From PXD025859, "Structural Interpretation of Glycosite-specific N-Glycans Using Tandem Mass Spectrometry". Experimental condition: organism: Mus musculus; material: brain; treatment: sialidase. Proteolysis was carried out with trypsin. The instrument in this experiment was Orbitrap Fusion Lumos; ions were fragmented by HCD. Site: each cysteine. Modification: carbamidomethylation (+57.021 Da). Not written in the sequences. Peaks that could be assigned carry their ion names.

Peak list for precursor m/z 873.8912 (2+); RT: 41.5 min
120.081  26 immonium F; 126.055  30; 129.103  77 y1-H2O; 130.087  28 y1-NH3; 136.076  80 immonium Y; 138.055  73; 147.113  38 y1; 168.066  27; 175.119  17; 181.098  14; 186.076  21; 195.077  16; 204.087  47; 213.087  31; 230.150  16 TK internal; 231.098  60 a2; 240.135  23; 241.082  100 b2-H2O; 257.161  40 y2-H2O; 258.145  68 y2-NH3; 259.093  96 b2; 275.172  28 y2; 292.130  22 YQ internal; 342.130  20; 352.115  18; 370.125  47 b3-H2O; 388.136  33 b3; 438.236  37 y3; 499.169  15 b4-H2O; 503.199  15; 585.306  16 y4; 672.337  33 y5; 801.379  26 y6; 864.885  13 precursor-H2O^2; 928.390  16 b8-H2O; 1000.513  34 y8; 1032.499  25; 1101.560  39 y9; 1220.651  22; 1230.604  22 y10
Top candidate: EEEEETKAESFYQK
ID confidence: confident, 99%
Modified residues: none | Molecular formula: C75H111N17O31 | Theoretical neutral mass: 1745.7632 Da | Bond coverage: 11 of 13 | Termini: one end was not made by the enzyme | Residues whose order the peaks leave open: K7-A8